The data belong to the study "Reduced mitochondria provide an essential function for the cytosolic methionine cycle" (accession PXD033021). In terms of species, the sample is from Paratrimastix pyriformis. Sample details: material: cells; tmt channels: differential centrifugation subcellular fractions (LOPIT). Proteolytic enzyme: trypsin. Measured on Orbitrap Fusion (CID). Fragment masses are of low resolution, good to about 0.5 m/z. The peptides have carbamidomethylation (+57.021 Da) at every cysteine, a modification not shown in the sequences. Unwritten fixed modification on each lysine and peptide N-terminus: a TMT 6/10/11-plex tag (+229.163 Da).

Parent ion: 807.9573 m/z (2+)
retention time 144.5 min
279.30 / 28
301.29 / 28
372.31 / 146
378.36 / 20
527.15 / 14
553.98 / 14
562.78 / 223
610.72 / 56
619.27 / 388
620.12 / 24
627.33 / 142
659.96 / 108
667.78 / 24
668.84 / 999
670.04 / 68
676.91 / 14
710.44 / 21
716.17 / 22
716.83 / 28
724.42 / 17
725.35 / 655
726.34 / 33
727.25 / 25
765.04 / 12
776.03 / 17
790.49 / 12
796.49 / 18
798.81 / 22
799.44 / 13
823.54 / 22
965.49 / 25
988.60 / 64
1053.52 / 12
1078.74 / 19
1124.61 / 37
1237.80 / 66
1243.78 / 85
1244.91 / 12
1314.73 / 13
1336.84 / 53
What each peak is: 279.30 (y2), 301.29 (b1), 372.31 (b2), 378.36 (y3), 627.33 (b5), 988.60 (y9), 1124.61 (b10), 1237.80 (b11), 1243.78 (y12), 1244.91 (y12 M+1), 1336.84 (b12)
Call: AAPGTPTNNALVLF
Chance of being right: 99%
PTMs: only the fixed ones | Theoretical neutral mass: 1613.8980 Da | Precursor error: +1.3 ppm | Matched intensity: 19% | Bond coverage: 6 of 13 | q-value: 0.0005 | Source protein: leucine--tRNA ligase (PAPYR_1880, A0ABQ8URH5) | Protein positions: 993-1006 | Measured neutral mass: 1613.900 Da | Cleavage: one end was not made by the enzyme | Order taken from the database: P3-T5, P6-A10, L13-F14